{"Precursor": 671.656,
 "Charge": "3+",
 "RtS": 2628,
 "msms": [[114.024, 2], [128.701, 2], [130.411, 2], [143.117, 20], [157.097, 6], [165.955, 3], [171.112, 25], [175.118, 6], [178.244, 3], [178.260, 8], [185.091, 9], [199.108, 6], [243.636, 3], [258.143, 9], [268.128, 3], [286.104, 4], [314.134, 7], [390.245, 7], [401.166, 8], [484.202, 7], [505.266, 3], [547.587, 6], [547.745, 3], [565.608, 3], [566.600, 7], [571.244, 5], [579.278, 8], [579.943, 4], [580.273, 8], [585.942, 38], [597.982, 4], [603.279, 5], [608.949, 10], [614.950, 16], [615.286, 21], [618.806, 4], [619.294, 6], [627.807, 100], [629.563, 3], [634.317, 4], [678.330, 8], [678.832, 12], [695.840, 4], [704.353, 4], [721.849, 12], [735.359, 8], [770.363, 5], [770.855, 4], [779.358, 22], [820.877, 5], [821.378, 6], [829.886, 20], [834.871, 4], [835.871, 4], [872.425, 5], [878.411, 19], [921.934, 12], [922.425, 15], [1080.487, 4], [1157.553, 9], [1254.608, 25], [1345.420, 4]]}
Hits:
  AVSPTDSTPPSTHTEDSKR	0.99
PTMs: none
Calculated mass: 2011.9447 Da
Share of listed intensity explained: 78%
Bonds covered: 14 of 18
Explained peaks: 143.117 = a2, 157.097 = internal-SP-CO, 171.112 = b2, 175.118 = y1, 185.091 = internal-SP, 199.108 = internal-PT, 258.143 = b3, 314.134 = internal-PTD, 390.245 = y3, 401.166 = internal-SPTD, 505.266 = y4, 579.278 = y10(2+), 585.942 = y16(3+), 614.950 = y17(3+), 615.286 = y17(3+) iso1, 618.806 = y11-H2O(2+), 619.294 = y11-NH3(2+), 627.807 = y11(2+), 634.317 = y5, 678.330 = y12(2+), 678.832 = y12(2+) iso1, 721.849 = y13(2+), 735.359 = y6, 770.363 = y14-H2O(2+), 770.855 = y14-NH3(2+), 779.358 = y14(2+), 820.877 = y15-H2O(2+), 821.378 = y15-NH3(2+), 829.886 = y15(2+), 872.425 = y7, 878.411 = y16(2+), 921.934 = y17(2+), 1157.553 = y10, 1254.608 = y11

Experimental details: Conditions of this sample: organism: Saccharomyces cerevisiae. The peptides result from digestion with trypsin. Frag. method: HCD.